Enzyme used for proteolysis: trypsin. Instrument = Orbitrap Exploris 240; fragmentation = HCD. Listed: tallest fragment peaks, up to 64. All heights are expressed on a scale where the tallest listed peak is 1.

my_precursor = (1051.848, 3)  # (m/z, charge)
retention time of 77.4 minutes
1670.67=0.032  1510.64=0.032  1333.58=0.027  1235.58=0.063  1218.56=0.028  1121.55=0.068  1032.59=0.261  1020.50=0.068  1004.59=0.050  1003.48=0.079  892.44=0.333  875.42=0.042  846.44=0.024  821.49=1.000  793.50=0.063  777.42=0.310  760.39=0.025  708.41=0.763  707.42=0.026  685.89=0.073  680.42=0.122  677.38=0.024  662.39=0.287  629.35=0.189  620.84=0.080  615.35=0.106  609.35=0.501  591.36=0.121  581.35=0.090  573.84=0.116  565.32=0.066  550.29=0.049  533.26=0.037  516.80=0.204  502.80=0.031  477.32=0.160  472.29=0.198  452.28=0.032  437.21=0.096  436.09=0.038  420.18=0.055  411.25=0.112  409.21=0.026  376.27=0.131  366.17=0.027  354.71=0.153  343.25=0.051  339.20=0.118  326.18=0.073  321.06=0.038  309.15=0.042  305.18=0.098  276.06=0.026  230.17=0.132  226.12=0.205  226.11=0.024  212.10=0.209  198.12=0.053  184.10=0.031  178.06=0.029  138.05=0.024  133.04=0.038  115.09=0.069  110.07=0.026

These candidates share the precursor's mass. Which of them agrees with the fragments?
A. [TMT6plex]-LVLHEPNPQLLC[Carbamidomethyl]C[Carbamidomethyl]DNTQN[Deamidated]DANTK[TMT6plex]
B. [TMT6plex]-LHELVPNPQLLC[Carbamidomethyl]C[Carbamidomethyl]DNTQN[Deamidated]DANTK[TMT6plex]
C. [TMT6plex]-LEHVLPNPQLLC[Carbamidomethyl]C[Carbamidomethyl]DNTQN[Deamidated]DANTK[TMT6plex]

[TMT6plex]-LEHVLPNPQLLC[Carbamidomethyl]C[Carbamidomethyl]DNTQN[Deamidated]DANTK[TMT6plex], labeled C. The number of matched b and y ions is 19 for A, 21 for B and 24 for C.

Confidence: 0.99
Interpreted peaks:
110.07 → imm H
133.04 → imm C(cam)
184.10 → internal PN-CO
198.12 → internal PQ-CO
212.10 → internal PN
226.12 → internal PQ
230.17 → intact tag
276.06 → internal C[Carbamidomethyl]D
305.18 → b3^2+
309.15 → internal PNP
321.06 → internal C[Carbamidomethyl]C[Carbamidomethyl]
339.20 → internal PQL
343.25 → b1
354.71 → b4^2+
366.17 → internal EHV
376.27 → y1
411.25 → b5^2+
436.09 → internal C[Carbamidomethyl]C[Carbamidomethyl]D
437.21 → internal PNPQ
452.28 → internal PQLL
472.29 → b2
477.32 → y2
516.80 → b7^2+
550.29 → internal PNPQL
565.32 → b8^2+
581.35 → a3
591.36 → y3
609.35 → b3
620.84 → b9-NH3^2+
629.35 → b9^2+
662.39 → y4
677.38 → b10-NH3^2+
680.42 → a4
685.89 → b10^2+
708.41 → b4
760.39 → y5-NH3
777.42 → y5
793.50 → a5
821.49 → b5
875.42 → y6-NH3
892.44 → y6
1003.48 → y7-NH3
1004.59 → a7
1020.50 → y7
1032.59 → b7
1121.55 → y8
1218.56 → y9-NH3
1235.58 → y9
1333.58 → y10-NH3
1510.64 → y11
1670.67 → y12